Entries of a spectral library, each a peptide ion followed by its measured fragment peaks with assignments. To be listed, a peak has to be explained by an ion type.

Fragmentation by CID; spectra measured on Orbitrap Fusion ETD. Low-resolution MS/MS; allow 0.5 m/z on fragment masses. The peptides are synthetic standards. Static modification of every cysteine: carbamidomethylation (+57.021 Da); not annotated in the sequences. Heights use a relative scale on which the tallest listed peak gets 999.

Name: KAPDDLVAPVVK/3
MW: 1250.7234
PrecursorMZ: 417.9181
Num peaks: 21
129.1 28 y1-18
147.1 25 y1
257.3 129 y5^2
306.8 605 y6^2
320.7 260 b6^2
361.4 125 b7-18^2
363.4 49 y7^2
370.4 719 b7^2
406.0 320 b8^2
442.3 247 y4
443.3 64 y4 13C
513.3 999 y5
514.3 268 y5 13C
527.2 442 b5
528.2 105 b5 13C
612.4 667 y6
613.4 225 y6 13C
640.3 658 b6
641.3 219 b6 13C
739.4 80 b7
740.4 33 b7 13C
Confidence: confident, 99%

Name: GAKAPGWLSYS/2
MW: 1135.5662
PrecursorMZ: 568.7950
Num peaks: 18
269.1 127 y2
310.2 109 b4-18
328.2 232 b4
338.2 74 y3-18
356.2 68 y3
469.3 239 y4
482.2 85 b6
516.3 252 b10^2
540.4 283 y10^2
559.6 999 precursor-18^2
668.3 290 b7
781.4 238 b8
782.4 71 b8 13C
809.4 374 y7
810.4 84 y7 13C
850.4 84 b9-18
868.5 180 b9
880.4 149 y8
Confidence: confident, 99%

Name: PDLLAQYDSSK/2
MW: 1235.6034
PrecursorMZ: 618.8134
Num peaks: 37
185.2 25 a2
213.2 245 b2
234.2 14 y2
298.2 32 a3
321.3 108 y3
326.2 420 b3
411.3 166 a4
421.3 26 b4-18
436.2 86 y4
437.2 20 y4 13C
439.3 177 b4
440.3 25 b4 13C
482.3 68 a5
492.3 26 b5-18
510.4 117 b5
511.3 18 b5 13C
599.3 223 y5
600.4 56 y5 13C
609.8 116 precursor-18^2
638.4 73 b6
639.4 13 b6 13C
709.3 44 y6-18
710.3 80 y6-17
727.4 351 y6
728.4 65 y6 13C
798.4 999 y7
799.4 221 y7 13C
801.4 42 b7
802.4 13 b7 13C
911.5 391 y8
912.4 90 y8 13C
916.4 128 b8
917.5 34 b8 13C
1024.5 278 y9
1025.5 77 y9 13C
1139.6 100 y10
1140.6 28 y10 13C
Confidence: confident, 99%

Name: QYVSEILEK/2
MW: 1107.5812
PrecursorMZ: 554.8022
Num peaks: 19
258.1 73 y2-18
276.2 74 y2
292.1 285 b2
363.2 282 a3
389.3 117 y3
391.1 299 b3
460.3 61 b4-18
478.3 111 b4
491.0 348 y8^2
502.4 92 y4
545.6 547 precursor-18^2
631.4 165 y5
701.4 115 y6-17
718.4 999 y6
719.4 258 y6 13C
817.5 421 y7
818.5 94 y7 13C
833.5 145 b7
962.6 139 b8 or y8-18
Confidence: confident, 99%